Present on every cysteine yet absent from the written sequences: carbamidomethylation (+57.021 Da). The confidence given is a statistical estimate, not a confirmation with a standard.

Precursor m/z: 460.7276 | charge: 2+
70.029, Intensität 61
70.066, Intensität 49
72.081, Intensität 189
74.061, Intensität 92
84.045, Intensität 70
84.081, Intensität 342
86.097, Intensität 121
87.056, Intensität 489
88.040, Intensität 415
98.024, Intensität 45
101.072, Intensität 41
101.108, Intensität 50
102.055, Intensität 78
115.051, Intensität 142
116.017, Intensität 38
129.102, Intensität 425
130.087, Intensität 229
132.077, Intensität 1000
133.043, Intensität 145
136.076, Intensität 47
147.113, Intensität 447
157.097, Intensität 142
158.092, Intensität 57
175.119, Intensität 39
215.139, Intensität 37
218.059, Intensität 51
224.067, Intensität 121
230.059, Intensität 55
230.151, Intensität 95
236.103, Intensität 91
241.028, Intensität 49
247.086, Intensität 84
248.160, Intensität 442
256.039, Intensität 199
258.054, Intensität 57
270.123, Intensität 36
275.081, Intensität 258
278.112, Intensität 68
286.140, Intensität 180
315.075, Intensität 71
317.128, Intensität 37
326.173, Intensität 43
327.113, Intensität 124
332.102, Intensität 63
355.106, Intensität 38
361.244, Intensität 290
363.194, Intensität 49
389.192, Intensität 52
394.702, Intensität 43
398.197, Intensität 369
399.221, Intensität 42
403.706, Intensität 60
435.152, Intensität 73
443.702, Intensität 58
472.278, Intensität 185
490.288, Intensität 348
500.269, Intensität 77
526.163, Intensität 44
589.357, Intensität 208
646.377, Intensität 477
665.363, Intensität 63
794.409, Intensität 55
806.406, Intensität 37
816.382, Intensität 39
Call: NCGVELTK (0.99)
Modified residues: only the fixed ones | Formula: C37H65N11O14S | Calculated mass: 919.4433 Da | Mass error: -2.9 ppm | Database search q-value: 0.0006 | Taxon: Homo sapiens | Neutral mass: 919.441 Da
Marked peaks:
  147.113 y1
  248.160 y2
  361.244 y3
  490.288 y4
  589.357 y5
  646.377 y6
  806.406 y7
  403.706 y7++
  275.081 b2
  332.102 b3
  129.102 y1-H2O
  130.087 y1-NH3
  230.151 y2-H2O
  472.278 y4-H2O
  394.702 y7-H2O++
  258.054 b2-NH3
  315.075 b3-NH3
  87.056 a1
  247.086 a2
  157.097 GV internal
  215.139 LT internal
  218.059 CG internal
  286.140 GVE internal
  317.128 CGV internal
  399.221 GVEL internal
  72.081 Imm-V
  74.061 Imm-T
  84.045 Imm-E-H2O
  84.081 Imm-K-NH3
  86.097 Imm-L/I
  101.108 Imm-K
  102.055 Imm-E
  133.043 Imm-C(cam)

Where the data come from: Sample: Homo sapiens. Sample details: strain: HEK293T; material: cell lysate; genotype: overexpression of Flag-tagged CAD; treatment: HSV-1 infection. The protease used was trypsin. Acquisition: HCD on Q Exactive.